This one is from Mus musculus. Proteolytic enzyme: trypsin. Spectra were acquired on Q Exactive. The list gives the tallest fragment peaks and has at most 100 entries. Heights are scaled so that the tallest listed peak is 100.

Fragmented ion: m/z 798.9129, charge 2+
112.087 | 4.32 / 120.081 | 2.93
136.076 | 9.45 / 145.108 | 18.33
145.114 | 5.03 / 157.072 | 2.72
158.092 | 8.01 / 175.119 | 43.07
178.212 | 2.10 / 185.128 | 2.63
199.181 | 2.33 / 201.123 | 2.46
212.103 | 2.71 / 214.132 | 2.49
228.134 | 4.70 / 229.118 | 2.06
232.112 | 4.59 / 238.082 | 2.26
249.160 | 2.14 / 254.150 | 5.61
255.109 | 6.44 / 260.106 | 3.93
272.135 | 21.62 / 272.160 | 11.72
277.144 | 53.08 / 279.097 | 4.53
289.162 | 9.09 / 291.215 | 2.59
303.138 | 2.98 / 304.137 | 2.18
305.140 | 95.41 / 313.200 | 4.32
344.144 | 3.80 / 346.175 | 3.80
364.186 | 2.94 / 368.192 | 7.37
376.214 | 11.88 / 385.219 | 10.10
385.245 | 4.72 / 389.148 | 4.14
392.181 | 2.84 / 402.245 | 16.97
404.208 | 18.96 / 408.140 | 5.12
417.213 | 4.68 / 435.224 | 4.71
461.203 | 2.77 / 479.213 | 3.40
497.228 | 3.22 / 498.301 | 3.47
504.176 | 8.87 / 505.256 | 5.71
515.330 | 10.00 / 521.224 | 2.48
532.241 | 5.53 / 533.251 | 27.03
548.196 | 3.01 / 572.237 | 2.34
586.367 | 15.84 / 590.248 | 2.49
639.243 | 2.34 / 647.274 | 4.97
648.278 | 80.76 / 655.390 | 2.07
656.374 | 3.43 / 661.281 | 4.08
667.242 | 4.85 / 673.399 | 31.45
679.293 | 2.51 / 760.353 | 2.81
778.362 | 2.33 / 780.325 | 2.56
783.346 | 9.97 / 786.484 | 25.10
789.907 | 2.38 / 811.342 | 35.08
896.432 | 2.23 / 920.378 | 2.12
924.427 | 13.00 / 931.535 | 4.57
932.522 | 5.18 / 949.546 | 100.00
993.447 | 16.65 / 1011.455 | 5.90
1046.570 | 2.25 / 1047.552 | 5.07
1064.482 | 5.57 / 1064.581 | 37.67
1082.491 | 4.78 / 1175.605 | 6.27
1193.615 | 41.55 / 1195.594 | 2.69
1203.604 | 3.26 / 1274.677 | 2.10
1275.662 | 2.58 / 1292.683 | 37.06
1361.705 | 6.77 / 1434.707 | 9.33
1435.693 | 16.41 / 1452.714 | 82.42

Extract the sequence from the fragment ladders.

Neutral mass 1595.811 Da (precursor m/z 798.9129, 2+).

In the y series, reading runs from the C-terminus and begins at water plus a proton (19.018):
y1 175.119: +156.101 = R
y2 289.162: +114.043 = N
y3 402.245: +113.083 = L/I
y4 515.330: +113.085 = L/I
y5 586.367: +71.037 = A
y6 673.399: +87.032 = S
y7 786.484: +113.085 = L/I
y8 949.546: +163.062 = Y
y9 1064.581: +115.035 = D
y10 1193.615: +129.034 = E
y11 1292.683: +99.068 = V
End of the y ladder to MH+: 304.14 = C(+57.02) with the terminal +144.10

b ions: N-terminus first, starting mass one proton (1.007):
b1 305.140: +304.133 = C(+57.02) with the terminal +144.10
b2 404.208: +99.068 = V
b3 533.251: +129.043 = E
b4 648.278: +115.027 = D
b5 811.342: +163.064 = Y
b6 924.427: +113.085 = L/I
b7 1011.455: +87.028 = S
b8 1082.491: +71.036 = A

The matching sequence is (+144.10)-C(+57.02)VEDYLSAILNR, which has a calculated mass of 1595.810 Da. The mass differences alone cannot distinguish L from I.

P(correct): 99%
Ions assigned:
| m/z | ion |
|---|---|
| 175.119 | y1 |
| 289.162 | y2 |
| 402.245 | y3 |
| 515.330 | y4 |
| 586.367 | y5 |
| 673.399 | y6 |
| 786.484 | y7 |
| 949.546 | y8 |
| 1064.581 | y9 |
| 1193.615 | y10 |
| 1292.683 | y11 |
| 305.140 | b1 |
| 404.208 | b2 |
| 533.251 | b3 |
| 648.278 | b4 |
| 811.342 | b5 |
| 924.427 | b6 |
| 1011.455 | b7 |
| 1082.491 | b8 |
| 158.092 | y1-NH3 |
| 272.135 | y2-NH3 |
| 385.219 | y3-NH3 |
| 498.301 | y4-NH3 |
| 655.390 | y6-H2O |
| 656.374 | y6-NH3 |
| 931.535 | y8-H2O |
| 932.522 | y8-NH3 |
| 1046.570 | y9-H2O |
| 1047.552 | y9-NH3 |
| 1175.605 | y10-H2O |
| 1274.677 | y11-H2O |
| 1275.662 | y11-NH3 |
| 993.447 | b7-H2O |
| 1064.482 | b8-H2O |
| 277.144 | a1 |
| 376.214 | a2 |
| 505.256 | a3 |
| 783.346 | a5 |
| 896.432 | a6 |
| 789.907 | precursor-H2O++ |
| 185.128 | internal AI |
| 201.123 | internal LS |
| 228.134 | internal LN |
| 229.118 | internal VE |
| 254.150 | internal LSA-H2O |
| 272.160 | internal LSA |
| 279.097 | internal DY |
| 344.144 | internal VED |
| 346.175 | internal YLS-H2O |
| 364.186 | internal YLS |
| 385.245 | internal LSAI |
| 392.181 | internal DYL |
| 408.140 | internal EDY |
| 435.224 | internal YLSA |
| 479.213 | internal DYLS |
| 521.224 | internal EDYL |
| 112.087 | imm(R-NH3) |
| 136.076 | imm(Y) |
| 145.108 | intact tag |